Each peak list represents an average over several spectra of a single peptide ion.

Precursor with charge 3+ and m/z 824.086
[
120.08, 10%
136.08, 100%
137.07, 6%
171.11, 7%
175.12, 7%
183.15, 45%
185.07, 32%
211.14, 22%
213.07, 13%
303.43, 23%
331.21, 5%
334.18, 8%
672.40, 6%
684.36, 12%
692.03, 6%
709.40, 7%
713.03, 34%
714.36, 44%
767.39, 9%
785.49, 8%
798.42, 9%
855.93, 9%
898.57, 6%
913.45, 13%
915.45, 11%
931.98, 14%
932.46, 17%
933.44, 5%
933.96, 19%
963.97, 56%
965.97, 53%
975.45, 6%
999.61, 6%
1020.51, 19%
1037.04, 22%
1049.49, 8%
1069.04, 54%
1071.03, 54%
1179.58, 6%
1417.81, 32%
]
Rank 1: LGYPITDDLDIYTRLGGM(+15.99)VWR, secure
Modified residues: oxidation on M18
Theoretical neutral mass: 2469.2362 Da
Taxon: Escherichia coli
Residues whose order the peaks leave open: L1-G2, L9-D10, I11-W20
Peak assignments: 136.08: imm Y; 171.11: b2; 175.12: y1; 334.18: b3; 684.36: y11(2+); 713.03: y18(3+); 767.39: y19(3+); 798.42: y13(2+); 855.93: y14(2+); 913.45: y15(2+); 931.98: y16-CH4SO(2+); 963.97: y16(2+); 1020.51: y17(2+); 1037.04: y18-CH4SO(2+); 1069.04: y18(2+)

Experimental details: The biological source of the sample is Escherichia coli. Precursor fragmentation: HCD.